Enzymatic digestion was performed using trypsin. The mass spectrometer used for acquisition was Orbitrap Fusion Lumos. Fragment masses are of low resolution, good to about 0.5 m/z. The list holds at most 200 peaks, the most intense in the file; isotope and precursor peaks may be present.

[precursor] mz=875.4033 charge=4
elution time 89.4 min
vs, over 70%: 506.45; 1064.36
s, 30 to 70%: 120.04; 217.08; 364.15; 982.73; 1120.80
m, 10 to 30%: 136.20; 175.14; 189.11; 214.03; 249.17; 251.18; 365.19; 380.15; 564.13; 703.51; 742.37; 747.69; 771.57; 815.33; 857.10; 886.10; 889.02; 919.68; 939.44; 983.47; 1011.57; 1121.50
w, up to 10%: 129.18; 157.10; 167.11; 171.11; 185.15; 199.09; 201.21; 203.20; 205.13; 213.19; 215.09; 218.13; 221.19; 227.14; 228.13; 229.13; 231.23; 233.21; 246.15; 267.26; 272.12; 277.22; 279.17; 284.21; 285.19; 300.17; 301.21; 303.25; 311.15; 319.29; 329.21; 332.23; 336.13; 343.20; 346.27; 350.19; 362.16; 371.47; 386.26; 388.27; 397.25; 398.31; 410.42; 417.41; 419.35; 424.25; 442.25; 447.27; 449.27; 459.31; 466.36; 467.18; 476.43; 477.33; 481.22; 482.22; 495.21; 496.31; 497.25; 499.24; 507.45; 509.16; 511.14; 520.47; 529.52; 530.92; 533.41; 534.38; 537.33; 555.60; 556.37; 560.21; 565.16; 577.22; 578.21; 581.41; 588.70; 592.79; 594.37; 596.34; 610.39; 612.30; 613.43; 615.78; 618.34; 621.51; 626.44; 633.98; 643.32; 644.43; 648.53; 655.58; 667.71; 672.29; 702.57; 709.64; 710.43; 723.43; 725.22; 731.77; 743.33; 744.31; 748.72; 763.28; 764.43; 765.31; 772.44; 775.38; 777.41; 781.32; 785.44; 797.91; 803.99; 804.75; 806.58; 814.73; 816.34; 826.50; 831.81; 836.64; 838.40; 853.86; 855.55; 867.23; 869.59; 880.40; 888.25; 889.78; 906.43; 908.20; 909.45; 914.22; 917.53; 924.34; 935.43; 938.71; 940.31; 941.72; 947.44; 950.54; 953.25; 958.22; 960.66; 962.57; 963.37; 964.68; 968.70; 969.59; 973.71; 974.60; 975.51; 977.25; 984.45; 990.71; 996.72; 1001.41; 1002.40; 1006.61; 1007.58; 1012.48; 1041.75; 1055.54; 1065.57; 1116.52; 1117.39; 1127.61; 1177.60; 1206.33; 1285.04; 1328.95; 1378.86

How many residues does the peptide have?
Peptide length = 31 residues.

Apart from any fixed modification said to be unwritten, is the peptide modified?
Yes. To be listed: oxidation on M6.

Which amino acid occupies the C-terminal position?
Residue: arginine (R).

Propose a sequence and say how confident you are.
SEFMTM[Oxidation]TSGTGLLYSTFSHYDDIRPGEVGQR, 0.85; SEFM[Oxidation]TMTSGTGLLYSTFSHYDDIRPGEVGQR, 0.15

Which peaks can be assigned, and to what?
175.14 y1; 303.25 y2; 459.31 y4; 742.37 y7; 1011.57 y9; 506.45 y9^2+; 564.13 y10^2+; 771.57 y13^2+; 939.44 y16^2+; 982.73 y17^2+; 655.58 y17^3+; 1064.36 y18^2+; 1120.80 y19^2+; 747.69 y19^3+; 857.10 y23^3+; 886.10 y24^3+; 1002.40 y27^3+; 217.08 b2; 364.15 b3; 495.21 b4; 189.11 a2; 120.04 imm. F; 136.20 imm. Y; 365.19 b3 isotope; 1012.48 y9 isotope